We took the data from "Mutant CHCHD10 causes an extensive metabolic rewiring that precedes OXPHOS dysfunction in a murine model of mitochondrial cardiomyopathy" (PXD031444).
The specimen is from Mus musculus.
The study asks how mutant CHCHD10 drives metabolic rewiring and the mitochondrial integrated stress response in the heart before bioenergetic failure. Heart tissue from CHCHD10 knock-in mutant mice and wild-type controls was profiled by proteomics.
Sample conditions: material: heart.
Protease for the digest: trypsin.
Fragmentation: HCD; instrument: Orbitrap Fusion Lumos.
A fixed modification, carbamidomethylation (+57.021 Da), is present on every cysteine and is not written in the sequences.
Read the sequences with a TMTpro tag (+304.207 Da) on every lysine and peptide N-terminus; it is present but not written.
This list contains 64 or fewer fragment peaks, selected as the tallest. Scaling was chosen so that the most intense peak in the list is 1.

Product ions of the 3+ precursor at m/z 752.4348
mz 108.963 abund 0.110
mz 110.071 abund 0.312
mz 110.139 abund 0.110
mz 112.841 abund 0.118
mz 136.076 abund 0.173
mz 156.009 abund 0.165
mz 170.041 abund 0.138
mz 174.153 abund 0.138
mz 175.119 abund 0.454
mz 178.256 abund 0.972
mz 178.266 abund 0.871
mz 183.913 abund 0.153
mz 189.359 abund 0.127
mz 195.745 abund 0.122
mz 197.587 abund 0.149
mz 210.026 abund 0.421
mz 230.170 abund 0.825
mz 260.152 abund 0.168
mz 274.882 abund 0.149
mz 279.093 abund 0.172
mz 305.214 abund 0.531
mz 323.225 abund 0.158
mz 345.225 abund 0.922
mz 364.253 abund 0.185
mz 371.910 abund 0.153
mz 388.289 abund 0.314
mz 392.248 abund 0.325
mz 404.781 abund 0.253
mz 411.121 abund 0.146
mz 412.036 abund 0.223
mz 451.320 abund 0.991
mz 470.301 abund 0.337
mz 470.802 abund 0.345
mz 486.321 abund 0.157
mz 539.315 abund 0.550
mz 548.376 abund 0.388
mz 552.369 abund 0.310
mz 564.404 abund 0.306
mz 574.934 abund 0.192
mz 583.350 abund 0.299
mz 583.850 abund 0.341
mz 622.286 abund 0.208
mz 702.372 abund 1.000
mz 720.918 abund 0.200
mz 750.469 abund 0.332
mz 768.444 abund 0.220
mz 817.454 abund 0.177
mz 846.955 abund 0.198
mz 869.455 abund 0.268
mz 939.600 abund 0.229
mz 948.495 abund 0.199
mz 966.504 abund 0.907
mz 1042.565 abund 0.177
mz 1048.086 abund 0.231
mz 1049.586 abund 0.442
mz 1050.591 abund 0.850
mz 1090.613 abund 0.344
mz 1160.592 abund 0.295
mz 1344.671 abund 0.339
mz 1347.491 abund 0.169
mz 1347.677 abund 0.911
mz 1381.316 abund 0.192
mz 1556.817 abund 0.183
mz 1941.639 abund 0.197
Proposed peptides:
1) KAMPEPQDGELK [90%]
Mods: only the fixed ones
Formula: C81[13C]21H170N18[15N]6O29S
Error: +0.6 ppm
Intensity explained: 20%
Observed mass: 2254.283 Da
Stretches of unproven order: K1-A2, P4-E5, P6-D8, G9-E10
Identified fragments:
* 305.214 = cleaved tag
* 404.781 = b2++
* 451.320 = y1
* 470.301 = b3++
* 470.802 = b3++ isotope
* 564.404 = y2
* 583.350 = b5++
* 583.850 = b5++ isotope
* 750.469 = y4
* 939.600 = b3
* 1090.613 = y7